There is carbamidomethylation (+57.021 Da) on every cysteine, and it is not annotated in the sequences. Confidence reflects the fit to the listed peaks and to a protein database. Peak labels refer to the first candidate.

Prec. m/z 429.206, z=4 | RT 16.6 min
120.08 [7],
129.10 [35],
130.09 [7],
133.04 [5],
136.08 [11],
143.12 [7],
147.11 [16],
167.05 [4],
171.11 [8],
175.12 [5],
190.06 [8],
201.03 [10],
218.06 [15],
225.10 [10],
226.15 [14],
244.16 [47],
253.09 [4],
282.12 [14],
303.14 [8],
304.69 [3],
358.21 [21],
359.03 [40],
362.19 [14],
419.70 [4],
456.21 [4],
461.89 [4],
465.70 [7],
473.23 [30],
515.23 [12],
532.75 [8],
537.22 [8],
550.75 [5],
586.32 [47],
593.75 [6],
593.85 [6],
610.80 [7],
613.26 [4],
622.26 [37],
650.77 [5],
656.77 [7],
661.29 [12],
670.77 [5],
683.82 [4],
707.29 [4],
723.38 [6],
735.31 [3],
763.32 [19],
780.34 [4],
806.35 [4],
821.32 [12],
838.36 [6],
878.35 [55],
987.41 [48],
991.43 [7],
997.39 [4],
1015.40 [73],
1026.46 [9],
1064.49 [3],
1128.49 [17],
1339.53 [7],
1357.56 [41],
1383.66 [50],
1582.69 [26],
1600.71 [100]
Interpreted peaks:
y1-H2O	129.10
y1-NH3	130.09
immonium C(cam)	133.04
immonium Y	136.08
a2	143.12
y1	147.11
b2	171.11
internal GC-CO	190.06
internal GC	218.06
internal DH-CO	225.10
y2-H2O	226.15
y2	244.16
internal DH	253.09
a3	303.14
y3	358.21
y6²⁺	362.19
y7²⁺	419.70
y11³⁺	461.89
y4	473.23
y12³⁺	515.23
y9²⁺	532.75
internal GCYR	537.22
y5	586.32
y10²⁺	610.80
y11-NH3²⁺	683.82
internal PEDHID	707.29
y6	723.38
b8	991.43
y9	1064.49
b9	1128.49
y11	1383.66
y13-H2O	1582.69
y13	1600.71
Candidates, best first:
#1 LGCYRPEDHIDNPK: 99%
Calculated mass: 1712.7941 Da
Bonds covered: 12 of 13
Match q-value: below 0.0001
Source protein: Uncharacterized protein (SMACR_02856, A0A8S8ZPR3)
Precursor neutral mass: 1712.795 Da
Order taken from the database: P6-E7

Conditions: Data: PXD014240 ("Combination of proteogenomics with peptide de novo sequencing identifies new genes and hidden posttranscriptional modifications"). Sample species: Sordaria macrospora. Experimental condition: strain: R19027 (wild type); genotype: wild type; genome: PRJNA391581; material: mycelium; time: 7 days; medium: BMM liquid medium; method: trypsin digestion, pH 8. Peptides were generated by digestion with trypsin.